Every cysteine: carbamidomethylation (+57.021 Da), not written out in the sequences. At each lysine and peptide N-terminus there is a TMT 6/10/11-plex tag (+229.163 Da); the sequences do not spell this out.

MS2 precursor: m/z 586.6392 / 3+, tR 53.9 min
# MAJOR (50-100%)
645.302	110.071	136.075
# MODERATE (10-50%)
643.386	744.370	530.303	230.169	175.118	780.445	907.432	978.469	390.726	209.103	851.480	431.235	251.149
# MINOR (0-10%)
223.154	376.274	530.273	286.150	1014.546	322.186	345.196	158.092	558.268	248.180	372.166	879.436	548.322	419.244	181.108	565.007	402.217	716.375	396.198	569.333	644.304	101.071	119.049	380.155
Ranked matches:
1. DGQDVYAHLVQQR	99%
Mods: only the fixed ones
Molecular formula: C73[13C]4H121N22[15N]O24
Precursor error: -5.8 ppm
Matched intensity: 93%
Bond coverage: 11 of 12
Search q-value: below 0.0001
Protein match: Antigen peptide transporter 2 (Tap2, P36371)
Protein positions: 687-699
Observed mass: 1756.896 Da
Order not fixed by the main ion series: none
Fragment matches: [(101.07, "imm. Q"), (110.07, "imm. H"), (136.08, "imm. Y"), (158.09, "y1-NH3"), (175.12, "y1"), (181.11, "internal-AH-CO"), (209.10, "internal-AH"), (223.15, "internal-HL-CO"), (230.17, "cleaved tag"), (251.15, "internal-HL"), (286.15, "y2-NH3"), (322.19, "internal-AHL"), (345.20, "b1"), (372.17, "internal-YAH"), (390.73, "y6²⁺"), (402.22, "b2"), (431.24, "y3"), (530.27, "b3"), (530.30, "y4"), (558.27, "b8²⁺"), (643.39, "y5"), (645.30, "b4"), (716.38, "a5"), (744.37, "b5"), (780.45, "y6"), (851.48, "y7"), (879.44, "a6"), (907.43, "b6"), (978.47, "b7"), (1014.55, "y8")]

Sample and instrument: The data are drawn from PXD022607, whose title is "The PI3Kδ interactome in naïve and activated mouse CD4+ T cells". The material is from Mus musculus. The peptides come from proteins digested with trypsin. Precursors were fragmented using HCD; instrument: Q Exactive Plus.